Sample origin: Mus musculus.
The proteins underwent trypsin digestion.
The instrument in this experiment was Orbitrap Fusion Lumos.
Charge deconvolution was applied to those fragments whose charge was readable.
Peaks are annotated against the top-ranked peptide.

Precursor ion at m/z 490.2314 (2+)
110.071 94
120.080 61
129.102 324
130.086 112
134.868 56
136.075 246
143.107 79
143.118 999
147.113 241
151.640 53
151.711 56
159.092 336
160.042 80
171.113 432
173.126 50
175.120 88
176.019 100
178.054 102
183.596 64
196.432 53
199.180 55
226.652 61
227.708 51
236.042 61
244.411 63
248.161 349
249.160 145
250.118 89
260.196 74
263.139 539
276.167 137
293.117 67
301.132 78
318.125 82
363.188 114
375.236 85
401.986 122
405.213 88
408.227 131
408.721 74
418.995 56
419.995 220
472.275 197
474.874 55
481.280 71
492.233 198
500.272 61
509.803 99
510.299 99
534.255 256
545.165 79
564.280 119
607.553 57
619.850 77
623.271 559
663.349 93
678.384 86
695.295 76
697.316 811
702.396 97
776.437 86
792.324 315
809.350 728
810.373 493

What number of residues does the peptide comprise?
Length: 8 residues.

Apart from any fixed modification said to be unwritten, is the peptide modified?
No, there is none to report.

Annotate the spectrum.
{"147.113": "y1", "248.161": "y2", "363.188": "y3", "492.233": "y4", "623.271": "y5", "809.350": "y6", "171.113": "b2", "129.102": "y1-H2O", "130.086": "y1-NH3", "792.324": "y6-NH3", "143.118": "a2", "159.092": "Imm-W"}

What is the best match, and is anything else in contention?
AVWMEDTK
Confidence in the match: 99%
Other candidates: none